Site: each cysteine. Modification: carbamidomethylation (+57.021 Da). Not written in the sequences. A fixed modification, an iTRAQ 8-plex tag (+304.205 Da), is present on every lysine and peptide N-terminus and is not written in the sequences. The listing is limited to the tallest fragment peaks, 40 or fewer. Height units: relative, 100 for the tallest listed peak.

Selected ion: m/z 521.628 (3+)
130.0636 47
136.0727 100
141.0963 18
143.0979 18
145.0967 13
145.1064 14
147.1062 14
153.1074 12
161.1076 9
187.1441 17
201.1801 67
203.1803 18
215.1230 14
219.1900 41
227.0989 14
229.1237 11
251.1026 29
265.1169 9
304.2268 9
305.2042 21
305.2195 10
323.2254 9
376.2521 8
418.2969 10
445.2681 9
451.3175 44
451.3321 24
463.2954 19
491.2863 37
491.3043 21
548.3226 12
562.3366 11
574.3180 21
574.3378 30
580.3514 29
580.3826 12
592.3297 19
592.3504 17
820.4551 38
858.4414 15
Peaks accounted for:
* 451.32 = y1+
* 580.35 = y2+
* 858.44 = y4+
* 491.29 = b1+
* 592.33 = b2+
* 820.46 = b4+
* 562.34 = y2-H2O+
* 574.34 = b2-H2O+
* 463.30 = a1+
* 136.07 = imm(Y)
Assignment: WTIDYEK (0.95)
Mods: only the fixed ones
Formula: C59[13C]14H111N15[15N]2O20
Calculated monoisotopic mass: 1561.8602 Da
Share of listed intensity explained: 38%
Bond coverage: 6 of 6
From protein: Bet v I/Major latex protein domain-containing protein (Ahy_B08g090264, A0A444XZW0)
Protein positions: 118-124
Species: Arachis hypogaea

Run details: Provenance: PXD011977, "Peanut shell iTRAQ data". Taxonomy: Arachis hypogaea. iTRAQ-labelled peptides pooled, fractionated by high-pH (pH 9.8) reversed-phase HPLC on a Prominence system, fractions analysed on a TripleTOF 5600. The sample: run type: fraction series; material: shell; extract: high-pH reversed-phase peptide fraction; itraq channels: mixed treatment conditions. Digested with trypsin. Acquisition instrument: TripleTOF 5600.